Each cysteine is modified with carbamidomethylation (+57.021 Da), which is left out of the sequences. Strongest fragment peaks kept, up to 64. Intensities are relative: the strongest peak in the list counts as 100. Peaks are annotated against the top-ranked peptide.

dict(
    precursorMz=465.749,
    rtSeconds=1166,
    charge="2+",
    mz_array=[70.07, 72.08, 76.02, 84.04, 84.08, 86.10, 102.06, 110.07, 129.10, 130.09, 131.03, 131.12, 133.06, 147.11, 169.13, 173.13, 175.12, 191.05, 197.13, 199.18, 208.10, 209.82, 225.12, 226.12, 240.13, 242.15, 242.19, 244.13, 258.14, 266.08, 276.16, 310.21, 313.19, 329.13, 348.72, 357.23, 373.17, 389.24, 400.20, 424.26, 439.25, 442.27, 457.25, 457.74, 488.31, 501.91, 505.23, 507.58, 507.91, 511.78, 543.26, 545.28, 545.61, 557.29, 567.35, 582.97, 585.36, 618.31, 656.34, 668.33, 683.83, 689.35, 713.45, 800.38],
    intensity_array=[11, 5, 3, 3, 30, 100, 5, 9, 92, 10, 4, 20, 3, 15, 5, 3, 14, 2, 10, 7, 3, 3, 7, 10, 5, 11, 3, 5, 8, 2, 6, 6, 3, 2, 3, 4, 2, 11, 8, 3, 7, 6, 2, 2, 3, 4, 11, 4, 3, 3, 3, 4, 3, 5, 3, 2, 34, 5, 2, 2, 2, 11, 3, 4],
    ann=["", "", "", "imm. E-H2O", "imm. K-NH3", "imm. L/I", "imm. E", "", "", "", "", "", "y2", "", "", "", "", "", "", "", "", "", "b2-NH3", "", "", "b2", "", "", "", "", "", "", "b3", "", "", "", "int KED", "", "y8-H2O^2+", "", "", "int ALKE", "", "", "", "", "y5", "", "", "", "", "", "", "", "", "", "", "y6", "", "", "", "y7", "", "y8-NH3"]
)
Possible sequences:
1. LQALKEDGG - low
Precursor neutral mass: 929.483 Da

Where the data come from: Taxonomy: Ursus arctos arctos. Sample details: material: blood plasma (EDTA); extract: 50K MWCO filter permeate. Cleavage enzyme: trypsin. Instrument = Q Exactive HF; fragmentation = HCD.